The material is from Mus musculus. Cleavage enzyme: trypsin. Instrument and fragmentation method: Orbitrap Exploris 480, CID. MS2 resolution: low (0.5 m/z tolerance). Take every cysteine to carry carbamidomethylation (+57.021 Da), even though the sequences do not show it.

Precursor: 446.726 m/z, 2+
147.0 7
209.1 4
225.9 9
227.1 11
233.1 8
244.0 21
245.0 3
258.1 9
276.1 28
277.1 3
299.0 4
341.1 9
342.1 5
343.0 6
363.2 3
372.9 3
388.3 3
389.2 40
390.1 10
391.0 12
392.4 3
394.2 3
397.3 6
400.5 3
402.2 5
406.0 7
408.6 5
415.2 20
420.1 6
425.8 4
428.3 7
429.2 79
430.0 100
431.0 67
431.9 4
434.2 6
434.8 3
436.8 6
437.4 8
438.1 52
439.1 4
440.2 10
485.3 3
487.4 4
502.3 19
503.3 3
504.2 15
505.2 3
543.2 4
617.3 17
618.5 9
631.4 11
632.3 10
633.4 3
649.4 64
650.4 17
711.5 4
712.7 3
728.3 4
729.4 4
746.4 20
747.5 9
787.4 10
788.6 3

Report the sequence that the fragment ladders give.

In neutral form, the 2+ precursor at m/z 446.726 has a mass of 891.437 Da.

Start at 19.018 (water plus a proton) and follow the y series from the C-terminus:
y1 147.0: +128.0 = K/Q
y2 276.1: +129.1 = E
y3 389.2: +113.1 = L/I
y4 502.3: +113.1 = L/I
y5 649.4: +147.1 = tentatively F, or M(+15.99)
Subtract the last y ion from the whole peptide (MH+): 243.0 = possibly D + K/Q, or E + N, or G + W, or R + S

In the b series, reading runs from the N-terminus and begins at a proton (1.007):
b2 244.0: +243.0 = possibly D + K/Q, or E + N, or G + W, or R + S
b3 391.0: +147.0 = tentatively F, or M(+15.99)
b4 504.2: +113.2 = L/I
b5 617.3: +113.1 = L/I
b6 746.4: +129.1 = E
The whole peptide (MH+ - H2O) lies 128.0 above the last b ion, matching K/Q

So far the sequence reads <gap 243.0><gap 147.0>LLE(K/Q), with masses in place of the unread parts. L is written for L/I.

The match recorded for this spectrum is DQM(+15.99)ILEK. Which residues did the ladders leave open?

DQ accounts for the 243.0 gap (calc. 243.086).
M(+15.99) accounts for the 147.0 gap (calc. 147.035).
Its calculated mass is 891.437 Da, and the precursor gives 891.437.

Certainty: 99%
Interpreted peaks: 147.0 y1+ | 276.1 y2+ | 389.2 y3+ | 502.3 y4+ | 649.4 y5+ | 244.0 b2+ | 391.0 b3+ | 504.2 b4+ | 617.3 b5+ | 746.4 b6+ | 258.1 y2-H2O+ | 485.3 y4-NH3+ | 631.4 y5-H2O+ | 225.9 b2-H2O+ | 227.1 b2-NH3+ | 728.3 b6-H2O+ | 729.4 b6-NH3+ | 438.1 precursor-H2O++ | 390.1 y3+ M+1 | 503.3 y4+ M+1 | 505.2 b4+ M+1 | 618.5 b5+ M+1 | 650.4 y5+ M+1 | 747.5 b6+ M+1